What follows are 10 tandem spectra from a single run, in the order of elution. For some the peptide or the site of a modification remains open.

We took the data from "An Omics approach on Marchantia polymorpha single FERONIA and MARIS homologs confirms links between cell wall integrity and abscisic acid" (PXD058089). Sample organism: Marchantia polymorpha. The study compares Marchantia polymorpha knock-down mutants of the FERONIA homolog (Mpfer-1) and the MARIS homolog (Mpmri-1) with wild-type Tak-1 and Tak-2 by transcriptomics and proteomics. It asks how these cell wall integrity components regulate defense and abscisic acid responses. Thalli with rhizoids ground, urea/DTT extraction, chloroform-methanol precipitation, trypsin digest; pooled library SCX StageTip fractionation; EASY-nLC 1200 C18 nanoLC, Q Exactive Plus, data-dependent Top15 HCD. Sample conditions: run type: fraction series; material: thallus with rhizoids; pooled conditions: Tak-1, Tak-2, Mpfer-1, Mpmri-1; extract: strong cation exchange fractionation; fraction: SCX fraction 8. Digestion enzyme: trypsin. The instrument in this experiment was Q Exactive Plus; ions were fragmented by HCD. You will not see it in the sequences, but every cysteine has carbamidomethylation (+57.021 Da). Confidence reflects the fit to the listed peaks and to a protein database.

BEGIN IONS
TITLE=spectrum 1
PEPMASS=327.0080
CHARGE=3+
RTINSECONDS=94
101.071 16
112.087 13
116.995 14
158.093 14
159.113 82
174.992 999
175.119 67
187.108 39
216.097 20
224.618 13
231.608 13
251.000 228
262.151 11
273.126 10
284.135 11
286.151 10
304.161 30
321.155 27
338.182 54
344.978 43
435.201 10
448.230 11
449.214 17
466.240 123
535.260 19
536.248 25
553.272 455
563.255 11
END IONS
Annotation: none
Proposed peptide: no reliable match
Measured neutral mass: 978.002 Da

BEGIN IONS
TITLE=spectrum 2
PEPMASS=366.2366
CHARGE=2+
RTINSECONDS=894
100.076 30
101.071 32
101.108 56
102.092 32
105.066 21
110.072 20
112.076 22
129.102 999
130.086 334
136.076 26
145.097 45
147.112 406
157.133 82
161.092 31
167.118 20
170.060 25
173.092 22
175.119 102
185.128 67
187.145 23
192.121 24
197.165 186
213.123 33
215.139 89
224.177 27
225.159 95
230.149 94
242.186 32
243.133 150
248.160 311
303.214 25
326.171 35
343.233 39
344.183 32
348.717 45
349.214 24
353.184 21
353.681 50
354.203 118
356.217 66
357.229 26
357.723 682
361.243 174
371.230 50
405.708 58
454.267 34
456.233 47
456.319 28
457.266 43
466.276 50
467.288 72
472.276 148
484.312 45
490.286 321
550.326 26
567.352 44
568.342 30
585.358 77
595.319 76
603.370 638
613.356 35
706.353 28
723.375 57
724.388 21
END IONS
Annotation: none
Proposed peptide: no confident match
Measured neutral mass: 730.459 Da

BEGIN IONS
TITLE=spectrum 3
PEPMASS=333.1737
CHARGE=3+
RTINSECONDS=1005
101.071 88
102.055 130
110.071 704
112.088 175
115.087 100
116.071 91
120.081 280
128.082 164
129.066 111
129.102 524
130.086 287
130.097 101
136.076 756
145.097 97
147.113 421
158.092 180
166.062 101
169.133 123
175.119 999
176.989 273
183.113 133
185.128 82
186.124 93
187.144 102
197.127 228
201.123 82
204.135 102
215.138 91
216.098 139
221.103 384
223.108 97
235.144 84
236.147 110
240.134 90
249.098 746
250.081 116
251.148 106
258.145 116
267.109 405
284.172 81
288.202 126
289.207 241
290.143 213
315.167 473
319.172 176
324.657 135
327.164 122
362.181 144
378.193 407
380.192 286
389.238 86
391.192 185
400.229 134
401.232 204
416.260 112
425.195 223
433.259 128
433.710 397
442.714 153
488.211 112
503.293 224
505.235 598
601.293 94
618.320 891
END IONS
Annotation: 175.12 y_1, 290.14 y_2, 391.19 y_3, 505.24 y_4, 618.32 y_5, 378.19 y_6^2, 442.71 y_7^2, 380.19 b_3, 158.09 y_1-NH3, 488.21 y_4-NH3, 601.29 y_5-NH3, 433.71 y_7-H2O^2, 362.18 b_3-H2O, 215.14 a_2, 102.06 Imm-E, 110.07 Imm-H, 112.09 Imm-R-NH3
Proposed peptide: IEHLNTDR
Confidence in the match: confident
Modifications: none | Measured neutral mass: 996.499 Da

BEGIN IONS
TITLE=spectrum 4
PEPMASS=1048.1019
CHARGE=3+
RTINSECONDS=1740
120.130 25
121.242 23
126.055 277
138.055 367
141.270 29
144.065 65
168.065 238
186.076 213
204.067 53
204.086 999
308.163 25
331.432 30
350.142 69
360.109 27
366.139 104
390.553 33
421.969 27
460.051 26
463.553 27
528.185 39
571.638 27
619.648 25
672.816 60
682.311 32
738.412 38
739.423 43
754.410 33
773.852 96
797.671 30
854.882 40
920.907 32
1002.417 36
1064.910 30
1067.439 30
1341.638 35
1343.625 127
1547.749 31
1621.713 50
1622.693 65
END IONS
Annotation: none
Proposed peptide: unidentified
Measured neutral mass: 3141.284 Da

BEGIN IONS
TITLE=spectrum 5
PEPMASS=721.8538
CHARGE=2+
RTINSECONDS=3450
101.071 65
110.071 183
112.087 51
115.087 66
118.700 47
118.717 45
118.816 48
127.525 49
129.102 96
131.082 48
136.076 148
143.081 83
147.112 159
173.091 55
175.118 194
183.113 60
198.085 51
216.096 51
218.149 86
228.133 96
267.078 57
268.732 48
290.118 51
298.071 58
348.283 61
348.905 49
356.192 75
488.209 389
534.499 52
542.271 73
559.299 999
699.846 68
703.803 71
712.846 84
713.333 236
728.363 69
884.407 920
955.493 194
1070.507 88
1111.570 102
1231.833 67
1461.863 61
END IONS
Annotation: 175.12 y_1, 559.30 y_4, 955.49 y_8, 488.21 b_4, 884.41 b_8, 1070.51 b_9, 356.19 y_3-NH3, 542.27 y_4-NH3, 712.85 precursor-H2O^2, 713.33 precursor-NH3^2, 112.09 Imm-R-NH3
Proposed peptide: RSEDAPLDWPTR
Confidence in the match: likely
Measured neutral mass: 1441.693 Da

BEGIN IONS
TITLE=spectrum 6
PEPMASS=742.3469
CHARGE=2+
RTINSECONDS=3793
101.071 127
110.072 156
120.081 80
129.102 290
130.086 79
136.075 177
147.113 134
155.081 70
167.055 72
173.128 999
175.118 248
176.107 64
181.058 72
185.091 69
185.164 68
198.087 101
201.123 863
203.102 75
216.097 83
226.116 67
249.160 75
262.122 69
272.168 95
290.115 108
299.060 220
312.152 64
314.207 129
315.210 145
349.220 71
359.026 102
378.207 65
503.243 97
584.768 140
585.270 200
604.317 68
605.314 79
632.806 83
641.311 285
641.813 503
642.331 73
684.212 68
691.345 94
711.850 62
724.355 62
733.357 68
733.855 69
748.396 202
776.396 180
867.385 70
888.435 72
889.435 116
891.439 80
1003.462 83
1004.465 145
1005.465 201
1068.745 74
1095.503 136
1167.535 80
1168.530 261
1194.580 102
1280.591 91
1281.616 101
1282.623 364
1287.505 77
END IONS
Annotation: none
Proposed peptide: no reliable match
Measured neutral mass: 1482.679 Da

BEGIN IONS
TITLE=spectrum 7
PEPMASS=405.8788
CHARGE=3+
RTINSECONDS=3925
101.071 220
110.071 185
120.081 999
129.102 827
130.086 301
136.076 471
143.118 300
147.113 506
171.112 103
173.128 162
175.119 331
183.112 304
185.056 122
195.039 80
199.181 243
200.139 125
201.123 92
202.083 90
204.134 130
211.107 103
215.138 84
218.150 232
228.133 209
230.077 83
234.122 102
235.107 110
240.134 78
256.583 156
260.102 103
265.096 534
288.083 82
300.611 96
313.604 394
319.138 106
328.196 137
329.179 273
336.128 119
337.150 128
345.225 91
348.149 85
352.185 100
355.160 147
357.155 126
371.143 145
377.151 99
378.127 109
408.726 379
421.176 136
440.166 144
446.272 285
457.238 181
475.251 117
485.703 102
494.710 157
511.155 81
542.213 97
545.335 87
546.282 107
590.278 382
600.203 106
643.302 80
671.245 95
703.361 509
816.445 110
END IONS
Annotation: none
Proposed peptide: no reliable match
Measured neutral mass: 1214.615 Da

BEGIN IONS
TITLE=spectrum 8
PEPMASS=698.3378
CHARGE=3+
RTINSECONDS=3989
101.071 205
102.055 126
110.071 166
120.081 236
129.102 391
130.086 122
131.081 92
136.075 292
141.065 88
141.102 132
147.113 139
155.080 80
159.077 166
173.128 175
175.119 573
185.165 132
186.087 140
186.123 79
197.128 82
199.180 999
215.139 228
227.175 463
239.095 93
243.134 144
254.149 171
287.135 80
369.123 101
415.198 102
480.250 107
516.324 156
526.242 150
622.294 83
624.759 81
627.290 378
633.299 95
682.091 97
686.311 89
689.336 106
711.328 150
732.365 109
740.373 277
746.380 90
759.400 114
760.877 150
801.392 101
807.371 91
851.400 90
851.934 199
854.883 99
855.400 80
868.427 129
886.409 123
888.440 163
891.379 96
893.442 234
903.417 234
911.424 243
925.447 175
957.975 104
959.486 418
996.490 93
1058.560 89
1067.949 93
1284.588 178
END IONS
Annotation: 175.12 y_1, 526.24 y_4, 627.29 y_5, 740.37 y_6, 868.43 y_7, 996.49 y_8, 1284.59 y_11, 711.33 y_12^2, 911.42 y_16^2, 159.08 b_2, 851.40 y_7-NH3, 141.07 b_2-H2O, 254.15 b_3-H2O, 131.08 a_2, 101.07 Imm-Q, 102.06 Imm-E, 110.07 Imm-H, 136.08 Imm-Y
Proposed peptide: ASLGTLEHSSNQQLTMGYR
Confidence in the match: confident
Modifications: none | Protein: SET domain-containing protein (AXG93_2255s1040, A0A176W8Z6) | Measured neutral mass: 2091.992 Da

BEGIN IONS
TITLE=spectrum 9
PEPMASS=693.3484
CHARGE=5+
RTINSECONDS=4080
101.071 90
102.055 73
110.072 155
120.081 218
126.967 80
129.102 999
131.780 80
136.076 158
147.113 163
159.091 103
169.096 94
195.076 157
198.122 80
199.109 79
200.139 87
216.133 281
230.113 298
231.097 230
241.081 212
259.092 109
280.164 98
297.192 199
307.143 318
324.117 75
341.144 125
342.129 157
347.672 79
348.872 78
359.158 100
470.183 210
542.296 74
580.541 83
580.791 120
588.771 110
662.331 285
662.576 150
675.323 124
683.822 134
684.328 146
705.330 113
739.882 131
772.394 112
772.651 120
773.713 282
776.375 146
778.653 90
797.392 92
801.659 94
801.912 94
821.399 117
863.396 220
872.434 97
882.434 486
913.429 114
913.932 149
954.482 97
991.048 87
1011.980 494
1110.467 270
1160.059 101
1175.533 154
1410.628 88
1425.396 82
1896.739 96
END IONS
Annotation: none
Proposed peptide: not identified
Measured neutral mass: 3461.706 Da

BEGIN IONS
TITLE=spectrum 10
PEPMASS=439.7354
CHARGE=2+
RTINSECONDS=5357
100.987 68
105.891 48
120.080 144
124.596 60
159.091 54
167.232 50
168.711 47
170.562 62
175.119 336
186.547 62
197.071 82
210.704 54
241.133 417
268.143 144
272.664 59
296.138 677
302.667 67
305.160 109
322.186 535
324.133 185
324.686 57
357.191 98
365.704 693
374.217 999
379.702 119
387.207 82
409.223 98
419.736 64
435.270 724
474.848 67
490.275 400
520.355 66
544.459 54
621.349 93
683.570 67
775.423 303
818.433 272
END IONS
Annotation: none
Proposed peptide: unassigned
Measured neutral mass: 877.456 Da